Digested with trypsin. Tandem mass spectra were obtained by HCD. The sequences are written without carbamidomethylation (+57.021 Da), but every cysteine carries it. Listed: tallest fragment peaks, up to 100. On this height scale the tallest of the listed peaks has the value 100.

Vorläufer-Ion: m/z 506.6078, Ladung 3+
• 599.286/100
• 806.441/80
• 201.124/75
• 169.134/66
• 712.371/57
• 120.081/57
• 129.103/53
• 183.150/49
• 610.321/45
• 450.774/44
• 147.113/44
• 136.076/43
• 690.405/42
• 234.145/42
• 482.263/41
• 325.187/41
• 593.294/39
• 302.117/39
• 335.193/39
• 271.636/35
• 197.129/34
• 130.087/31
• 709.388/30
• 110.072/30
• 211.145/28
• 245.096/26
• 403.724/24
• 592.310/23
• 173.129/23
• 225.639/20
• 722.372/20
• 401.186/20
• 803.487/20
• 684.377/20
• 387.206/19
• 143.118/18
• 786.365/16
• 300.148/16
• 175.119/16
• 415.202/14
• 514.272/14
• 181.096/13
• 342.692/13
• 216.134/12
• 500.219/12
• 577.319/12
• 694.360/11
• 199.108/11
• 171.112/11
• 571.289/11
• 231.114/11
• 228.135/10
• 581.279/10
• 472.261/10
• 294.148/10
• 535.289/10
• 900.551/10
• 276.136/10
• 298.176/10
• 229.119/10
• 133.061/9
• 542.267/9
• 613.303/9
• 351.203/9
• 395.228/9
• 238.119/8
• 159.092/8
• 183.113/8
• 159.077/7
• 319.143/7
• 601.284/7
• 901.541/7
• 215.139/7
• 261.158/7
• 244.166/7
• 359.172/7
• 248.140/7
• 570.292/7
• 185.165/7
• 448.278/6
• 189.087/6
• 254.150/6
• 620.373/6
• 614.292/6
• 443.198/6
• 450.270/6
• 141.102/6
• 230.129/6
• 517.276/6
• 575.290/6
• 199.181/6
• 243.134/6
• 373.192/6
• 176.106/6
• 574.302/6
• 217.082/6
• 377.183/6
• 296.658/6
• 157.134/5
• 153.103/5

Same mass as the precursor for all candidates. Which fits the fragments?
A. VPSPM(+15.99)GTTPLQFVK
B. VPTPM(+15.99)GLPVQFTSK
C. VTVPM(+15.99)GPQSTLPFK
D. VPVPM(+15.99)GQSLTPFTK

(B)

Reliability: 0.98
Ions assigned:
| m/z | ion |
|---|---|
| 120.08 | F immonium |
| 129.10 | y1-H2O |
| 130.09 | y1-NH3 |
| 143.12 | internal-GL-CO |
| 147.11 | y1 |
| 159.09 | y3-H2O(2+) |
| 169.13 | a2 |
| 171.11 | internal-GL |
| 181.10 | internal-PT-H2O |
| 183.15 | internal-LP-CO |
| 189.09 | internal-TS |
| 197.13 | b2 |
| 199.11 | internal-PT |
| 211.15 | internal-LP |
| 216.13 | y2-H2O |
| 228.14 | internal-VQ |
| 234.15 | y2 |
| 245.10 | internal-PM(+15.99) |
| 248.14 | internal-QF-CO |
| 276.14 | internal-QF |
| 296.66 | y5-H2O(2+) |
| 298.18 | b3 |
| 302.12 | internal-PM(+15.99)G |
| 325.19 | internal-PVQ |
| 335.19 | y3 |
| 359.17 | internal-QFT-H2O |
| 377.18 | internal-QFT |
| 395.23 | b4 |
| 403.72 | y7(2+) |
| 415.20 | internal-PM(+15.99)GL |
| 443.20 | internal-PTPM(+15.99) |
| 482.26 | y4 |
| 500.22 | internal-PTPM(+15.99)G |
| 514.27 | a5 |
| 535.29 | b6-CH4SO |
| 542.27 | b5 |
| 571.29 | a6 |
| 581.28 | b6-H2O |
| 592.31 | y5-H2O |
| 593.29 | y5-NH3 |
| 599.29 | b6 |
| 610.32 | y5 |
| 613.30 | internal-PTPM(+15.99)GL |
| 684.38 | a7 |
| 694.36 | b7-H2O |
| 709.39 | y6 |
| 712.37 | b7 |
| 806.44 | y7 |